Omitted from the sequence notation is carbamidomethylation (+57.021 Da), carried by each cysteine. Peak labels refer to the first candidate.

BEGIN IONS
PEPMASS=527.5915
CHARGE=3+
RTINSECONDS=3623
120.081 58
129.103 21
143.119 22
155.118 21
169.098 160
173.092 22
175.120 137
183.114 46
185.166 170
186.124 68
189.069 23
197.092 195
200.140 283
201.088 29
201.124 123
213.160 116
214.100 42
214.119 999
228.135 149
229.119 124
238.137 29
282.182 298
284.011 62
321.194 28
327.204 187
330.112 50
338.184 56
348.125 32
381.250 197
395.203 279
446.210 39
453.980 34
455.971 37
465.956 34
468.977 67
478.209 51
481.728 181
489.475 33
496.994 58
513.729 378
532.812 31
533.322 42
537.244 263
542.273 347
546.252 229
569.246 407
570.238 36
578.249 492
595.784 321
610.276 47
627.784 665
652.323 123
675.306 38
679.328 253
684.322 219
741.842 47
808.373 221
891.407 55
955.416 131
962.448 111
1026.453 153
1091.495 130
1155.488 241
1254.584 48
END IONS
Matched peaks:
mz,ion
175.120,y1 +R
338.184,y2 +Y
395.203,y3 +G
542.273,y4 +F
679.328,y5 +H
808.373,y6 +E
955.416,y7 +M[+15.9949]
478.209,y7²⁺
1026.453,y8 +A
513.729,y8²⁺
1155.488,y9 +E
578.249,y9²⁺
627.784,y10²⁺ +V
684.322,y11²⁺ +I
214.119,b2 +VN
327.204,b3 +I
891.407,y7-CH4SO
446.210,y7-CH4SO²⁺
962.448,y8-CH4SO
481.728,y8-CH4SO²⁺
1091.495,y9-CH4SO
546.252,y9-CH4SO²⁺
569.246,y9-H2O²⁺
595.784,y10-CH4SO²⁺
652.323,y11-CH4SO²⁺
197.092,b2-NH3
186.124,a2
173.092,EA-CO internal
185.166,IV-CO internal
200.140,NI-CO internal
201.088,EA internal
201.124,VE-CO internal
213.160,IV internal
228.135,NI internal
229.119,VE internal
330.112,EAM[+15.9949]-H2O internal
348.125,EAM[+15.9949] internal
120.081,imm. F
Candidates:
* VNIVEAM[+15.9949]EHFGYR [99%]
Mods: oxidation on M7; Formula: C70H105N19O21S; Monoisotopic mass: 1579.7453 Da; Intensity explained: 82%; Bond coverage: 11 of 12; Precursor neutral mass: 1579.753 Da

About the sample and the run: This sample is of Homo sapiens origin. Protease used: trypsin. Tandem mass spectra were obtained by HCD.